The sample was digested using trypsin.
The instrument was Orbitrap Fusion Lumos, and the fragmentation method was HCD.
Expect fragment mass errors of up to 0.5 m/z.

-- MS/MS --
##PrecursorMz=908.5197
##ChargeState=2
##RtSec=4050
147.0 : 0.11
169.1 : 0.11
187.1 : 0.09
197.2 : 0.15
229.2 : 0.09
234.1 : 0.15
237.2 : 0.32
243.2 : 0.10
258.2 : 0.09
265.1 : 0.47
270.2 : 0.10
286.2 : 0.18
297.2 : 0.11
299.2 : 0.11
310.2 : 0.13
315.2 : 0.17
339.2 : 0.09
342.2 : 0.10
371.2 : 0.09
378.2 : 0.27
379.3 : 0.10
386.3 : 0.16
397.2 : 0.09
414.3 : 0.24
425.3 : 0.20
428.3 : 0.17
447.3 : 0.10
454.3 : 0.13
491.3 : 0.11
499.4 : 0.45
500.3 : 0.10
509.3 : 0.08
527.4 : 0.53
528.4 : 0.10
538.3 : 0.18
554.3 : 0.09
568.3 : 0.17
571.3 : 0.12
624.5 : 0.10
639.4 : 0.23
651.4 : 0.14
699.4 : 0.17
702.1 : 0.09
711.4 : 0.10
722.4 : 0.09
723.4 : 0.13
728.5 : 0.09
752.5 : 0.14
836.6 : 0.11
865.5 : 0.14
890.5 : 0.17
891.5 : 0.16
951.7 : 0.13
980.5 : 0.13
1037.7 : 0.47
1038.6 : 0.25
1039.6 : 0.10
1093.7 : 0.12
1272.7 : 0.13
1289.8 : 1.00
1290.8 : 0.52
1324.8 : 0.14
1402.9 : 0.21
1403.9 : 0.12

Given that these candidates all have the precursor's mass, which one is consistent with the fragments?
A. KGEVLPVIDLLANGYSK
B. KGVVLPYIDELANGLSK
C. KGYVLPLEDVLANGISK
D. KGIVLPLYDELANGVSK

KGEVLPVIDLLANGYSK, listed as A. A count of matched b and y ions gives 20 for A, 3 for B, 3 for C and 4 for D.

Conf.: firm, 99%
Annotated peaks: y12 = 1289.8; b5 = 527.4; y12 M+1 = 1290.8; a5 = 499.4; b4 = 414.3; y6 = 639.4; y13 = 1402.9; y5 = 568.3; b3 = 315.2; a4 = 386.3; y2 = 234.1; y7 = 752.5; y8 = 865.5; y12-NH3 = 1272.7; y4 = 454.3; b7 = 723.4; y9 = 980.5; b9 = 951.7; y10 = 1093.7; y13 M+1 = 1403.9; b8 = 836.6; b2-NH3 = 169.1; b3-H2O = 297.2; y1 = 147.0; b5 M+1 = 528.4; b6 = 624.5; y13++ = 702.1; y3 or b4-NH3 = 397.2; b5-H2O = 509.3